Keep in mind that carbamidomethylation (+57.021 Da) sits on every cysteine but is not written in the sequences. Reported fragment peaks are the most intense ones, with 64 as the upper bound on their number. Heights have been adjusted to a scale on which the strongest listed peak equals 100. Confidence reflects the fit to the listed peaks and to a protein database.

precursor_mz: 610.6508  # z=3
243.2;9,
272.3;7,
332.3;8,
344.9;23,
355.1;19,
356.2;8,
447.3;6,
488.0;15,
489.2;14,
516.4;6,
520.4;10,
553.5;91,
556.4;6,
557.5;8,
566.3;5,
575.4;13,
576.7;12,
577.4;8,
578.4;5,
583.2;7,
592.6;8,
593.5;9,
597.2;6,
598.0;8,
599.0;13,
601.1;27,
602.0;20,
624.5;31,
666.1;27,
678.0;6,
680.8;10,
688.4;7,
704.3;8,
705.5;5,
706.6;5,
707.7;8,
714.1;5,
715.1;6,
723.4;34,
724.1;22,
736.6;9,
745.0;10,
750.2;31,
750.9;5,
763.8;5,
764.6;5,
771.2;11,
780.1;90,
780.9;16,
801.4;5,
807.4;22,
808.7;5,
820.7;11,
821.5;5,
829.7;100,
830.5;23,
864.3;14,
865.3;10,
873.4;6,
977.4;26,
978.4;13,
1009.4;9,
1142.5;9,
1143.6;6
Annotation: 332.3 y3 +QGK | 447.3 y4 +D | 575.4 y5 +K | 688.4 y6 +I | 344.9 y6^2+ | 597.2 y10^2+ | 666.1 y11^2+ +H | 723.4 y12^2+ +D | 780.1 y13^2+ +I | 520.4 y13^3+ | 829.7 y14^2+ +V | 553.5 y14^3+ | 864.3 b8 | 1142.5 b10 +YD | 1009.4 b9-18 | 750.2 b7 or b13^2+ | 1143.6 b10 isotope
Sequences that fit:
1) TAVIDHLNYDIKDQGK 99%
Formula: C80H128N22O27
Calculated monoisotopic mass: 1828.9319 Da
Precursor mass error: -0.7 ppm
Backbone bonds with an ion: 10 of 15
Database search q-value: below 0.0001
Measured neutral mass: 1828.931 Da
Stretches of unproven order: T1-A2, L7-N8, Y9-D10, Q14-K16

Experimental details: Sampled organism(s): Magallana gigas. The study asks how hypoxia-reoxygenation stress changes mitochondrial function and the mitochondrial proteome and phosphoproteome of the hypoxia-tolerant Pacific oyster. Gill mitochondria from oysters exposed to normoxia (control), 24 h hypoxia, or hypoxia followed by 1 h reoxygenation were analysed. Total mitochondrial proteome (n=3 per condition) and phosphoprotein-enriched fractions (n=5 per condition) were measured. Recorded for this sample: material: gill mitochondria; extract: phosphoprotein-enriched mitochondrial proteins. Cleavage enzyme: trypsin. Fragments were measured at unit resolution, so match them within 0.5 m/z.